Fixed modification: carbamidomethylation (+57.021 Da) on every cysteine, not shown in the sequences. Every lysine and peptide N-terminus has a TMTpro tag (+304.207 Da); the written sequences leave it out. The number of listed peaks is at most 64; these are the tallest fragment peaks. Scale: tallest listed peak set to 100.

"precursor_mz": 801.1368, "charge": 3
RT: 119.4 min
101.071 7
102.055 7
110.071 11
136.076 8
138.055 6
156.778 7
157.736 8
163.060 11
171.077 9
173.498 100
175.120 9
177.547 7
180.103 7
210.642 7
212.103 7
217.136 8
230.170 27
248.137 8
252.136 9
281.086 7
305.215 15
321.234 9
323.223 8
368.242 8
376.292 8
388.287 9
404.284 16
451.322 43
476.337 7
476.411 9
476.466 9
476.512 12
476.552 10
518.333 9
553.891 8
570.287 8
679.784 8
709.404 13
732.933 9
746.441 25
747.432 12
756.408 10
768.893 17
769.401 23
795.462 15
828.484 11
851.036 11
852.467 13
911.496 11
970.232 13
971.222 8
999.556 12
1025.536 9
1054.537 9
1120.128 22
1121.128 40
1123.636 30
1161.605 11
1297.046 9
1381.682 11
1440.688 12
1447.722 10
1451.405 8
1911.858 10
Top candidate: VNLDSEQAVKEEK [good, 90%]
Modified residues: only the fixed ones; Formula: C86[13C]21H180N20[15N]6O34; Theoretical neutral mass: 2400.3682 Da; Precursor mass error: +8.5 ppm; Matched intensity: 24%; Cleavages seen: 7 of 12; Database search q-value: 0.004; Observed mass: 2400.389 Da; Order not shown by the fragments: L3-D4, S5-A8, V9-K10
Fragment ions:
* 451.322 = y1+
* 709.404 = y3+
* 828.484 = y9++
* 999.556 = y12++
* 404.284 = b1+
* 518.333 = b2+
* 746.441 = b4+
* 1161.605 = b8+
* 911.496 = b11++
* 376.292 = a1+
* 795.462 = prec-NH3+++
* 101.071 = imm Q
* 102.055 = imm E
* 305.215 = whole tag

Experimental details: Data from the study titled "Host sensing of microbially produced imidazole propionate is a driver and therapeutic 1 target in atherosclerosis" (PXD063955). Species: Mus musculus. Digested with trypsin. Note that the data were acquired on Orbitrap Fusion with HCD fragmentation.